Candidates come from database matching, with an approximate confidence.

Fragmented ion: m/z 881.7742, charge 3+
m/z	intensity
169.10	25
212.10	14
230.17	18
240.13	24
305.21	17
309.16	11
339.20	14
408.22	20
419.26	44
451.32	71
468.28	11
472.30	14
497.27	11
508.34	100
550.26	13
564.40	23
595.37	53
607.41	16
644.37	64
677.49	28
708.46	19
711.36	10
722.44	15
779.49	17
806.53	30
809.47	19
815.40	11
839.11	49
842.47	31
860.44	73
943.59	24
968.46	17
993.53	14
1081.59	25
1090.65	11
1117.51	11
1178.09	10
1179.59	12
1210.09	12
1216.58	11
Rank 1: (tmtpro)-YGGEGAESM(ox)M(ox)GFFHELLK(tmtpro) [confident]
Elemental formula: C106[13C]14H181N23[15N]4O35S2; Bond coverage: 9 of 17; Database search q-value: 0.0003; Protein: 2-oxoadipate dehydrogenase complex component E1 (DHTKD1, Q96HY7); Location: 190-207; Order not shown by the fragments: G2-E4, G5-E7, S8-F12
What each peak is:
169.10	25	?
212.10	14	?
230.17	18	?
240.13	24	?
305.21	17	cleaved tag
309.16	11	?
339.20	14	?
408.22	20	?
419.26	44	?
451.32	71	y1
468.28	11	b1
472.30	14	y5 2+
497.27	11	?
508.34	100	?
550.26	13	?
564.40	23	y2
595.37	53	?
607.41	16	?
644.37	64	?
677.49	28	y3
708.46	19	?
711.36	10	b4
722.44	15	?
779.49	17	?
806.53	30	y4
809.47	19	?
815.40	11	?
839.11	49	?
842.47	31	?
860.44	73	parent-CH4SO 3+
943.59	24	y5
968.46	17	b7
993.53	14	?
1081.59	25	?
1090.65	11	y6
1117.51	11	?
1178.09	10	?
1179.59	12	?
1210.09	12	?
1216.58	11	?

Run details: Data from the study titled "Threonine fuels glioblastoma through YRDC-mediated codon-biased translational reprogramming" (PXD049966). Sampled organism(s): Homo sapiens. Sample conditions: strain: GSC456; material: glioblastoma stem cells; health: glioblastoma; fraction: 04. Enzyme used for proteolysis: trypsin. Which instrument and fragmentation? Orbitrap Fusion Lumos and HCD.